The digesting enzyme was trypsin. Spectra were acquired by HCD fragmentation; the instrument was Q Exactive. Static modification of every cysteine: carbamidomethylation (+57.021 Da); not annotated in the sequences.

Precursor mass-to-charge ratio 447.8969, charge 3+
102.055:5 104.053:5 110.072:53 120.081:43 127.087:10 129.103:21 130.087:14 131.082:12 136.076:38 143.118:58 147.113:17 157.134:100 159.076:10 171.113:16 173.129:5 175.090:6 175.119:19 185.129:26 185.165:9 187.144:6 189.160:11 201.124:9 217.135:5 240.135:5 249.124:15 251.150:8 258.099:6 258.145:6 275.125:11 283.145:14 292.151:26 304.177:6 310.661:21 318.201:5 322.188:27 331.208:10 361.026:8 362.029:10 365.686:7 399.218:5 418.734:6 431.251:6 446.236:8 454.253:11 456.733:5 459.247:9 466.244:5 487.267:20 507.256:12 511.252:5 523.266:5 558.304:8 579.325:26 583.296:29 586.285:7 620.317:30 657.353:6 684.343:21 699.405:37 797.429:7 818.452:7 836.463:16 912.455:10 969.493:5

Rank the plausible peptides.
GLSATDLTEHAAR
Conf.: confident

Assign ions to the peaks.
175.119 y1; 454.253 y4; 583.296 y5; 292.151 y5^2; 684.343 y6; 797.429 y7; 399.218 y7^2; 912.455 y8; 456.733 y8^2; 507.256 y9^2; 586.285 y11^2; 171.113 b2; 258.145 b3; 283.145 y5-H2O^2; 240.135 b3-H2O; 143.118 a2; 102.055 imm(E); 110.072 imm(H)